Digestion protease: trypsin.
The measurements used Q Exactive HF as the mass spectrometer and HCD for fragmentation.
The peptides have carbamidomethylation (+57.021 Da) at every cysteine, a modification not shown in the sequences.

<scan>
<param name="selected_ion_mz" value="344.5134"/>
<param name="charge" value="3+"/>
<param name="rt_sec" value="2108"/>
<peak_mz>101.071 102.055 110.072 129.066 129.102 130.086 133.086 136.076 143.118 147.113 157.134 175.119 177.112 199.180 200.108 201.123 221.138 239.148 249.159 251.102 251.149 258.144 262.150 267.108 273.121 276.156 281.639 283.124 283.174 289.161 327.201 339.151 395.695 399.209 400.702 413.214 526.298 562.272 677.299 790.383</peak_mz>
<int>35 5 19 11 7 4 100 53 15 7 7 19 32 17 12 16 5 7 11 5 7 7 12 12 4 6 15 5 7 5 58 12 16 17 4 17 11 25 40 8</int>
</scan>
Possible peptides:
- GALLDYHSR [99%]
Monoisotopic mass: 1030.5196 Da; Precursor error: -1.2 ppm; Explained intensity: 43%; Bond coverage: 7 of 8; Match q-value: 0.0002; Stretches of unproven order: G1-A2
Annotated peaks: 101.07: a2, 110.07: imm H, 129.07: b2, 136.08: imm Y, 175.12: y1, 200.11: y3^2, 262.15: y2, 281.64: y4^2, 339.15: y5^2, 395.70: y6^2, 399.21: y3, 562.27: y4, 677.30: y5, 790.38: y6